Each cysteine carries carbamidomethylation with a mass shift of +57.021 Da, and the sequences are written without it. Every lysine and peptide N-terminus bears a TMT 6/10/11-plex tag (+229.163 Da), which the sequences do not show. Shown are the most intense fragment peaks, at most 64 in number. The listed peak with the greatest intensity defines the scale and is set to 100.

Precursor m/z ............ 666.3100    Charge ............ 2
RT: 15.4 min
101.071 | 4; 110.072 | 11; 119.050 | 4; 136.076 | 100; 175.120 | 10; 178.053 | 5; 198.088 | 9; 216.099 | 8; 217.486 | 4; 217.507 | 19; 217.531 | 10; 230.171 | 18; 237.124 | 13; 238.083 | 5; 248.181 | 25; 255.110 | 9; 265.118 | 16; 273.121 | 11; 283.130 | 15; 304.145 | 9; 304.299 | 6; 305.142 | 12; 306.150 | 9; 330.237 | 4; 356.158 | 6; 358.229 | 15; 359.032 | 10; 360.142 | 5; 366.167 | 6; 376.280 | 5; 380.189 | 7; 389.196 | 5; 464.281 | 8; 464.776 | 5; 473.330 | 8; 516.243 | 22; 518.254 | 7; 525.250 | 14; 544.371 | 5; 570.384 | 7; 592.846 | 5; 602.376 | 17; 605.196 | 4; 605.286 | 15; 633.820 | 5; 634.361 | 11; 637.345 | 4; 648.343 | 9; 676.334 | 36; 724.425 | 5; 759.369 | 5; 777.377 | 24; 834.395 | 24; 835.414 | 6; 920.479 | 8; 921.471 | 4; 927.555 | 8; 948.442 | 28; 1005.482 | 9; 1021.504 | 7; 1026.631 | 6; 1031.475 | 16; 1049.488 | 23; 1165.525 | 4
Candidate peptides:
1. QCSATGNTYT - 0.99
Mods: only the fixed ones | Theoretical neutral mass: 1330.6026 Da | Precursor mass error: +2.1 ppm | Intensity explained: 52% | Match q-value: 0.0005 | Protein: Transcription factor RFX3 (Rfx3, A0A8I6AF97) | Protein positions: 779-788 | Precursor neutral mass: 1330.605 Da | Cleavage: one end was not made by the enzyme | Residues the ladder does not order: Y9-T10
Fragment assignments: y2 +YT at 283.130, b1 +Q at 358.229, b2 +C at 518.254, b3 +S at 605.286, b4 +A at 676.334, b5 +T at 777.377, b6 +G at 834.395, b7 +N at 948.442, b8 +T at 1049.488, y2-H2O at 265.118, y3-H2O at 366.167, b5-H2O at 759.369, b8-H2O at 1031.475, a1 at 330.237, int NT-H2O at 198.088, int NT at 216.099, int TGN-H2O at 255.110, int TGN at 273.121, Q immonium at 101.071, Y immonium at 136.076, intact tag at 230.171

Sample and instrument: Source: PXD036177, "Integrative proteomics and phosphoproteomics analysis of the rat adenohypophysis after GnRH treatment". This one is from Rattus norvegicus. Conditions of this sample: material: adenohypophysis; multiplexed conditions: negative control and GnRH (gonadorelin) treated. Protein digestion was performed with trypsin. Measured on Q Exactive HF (HCD).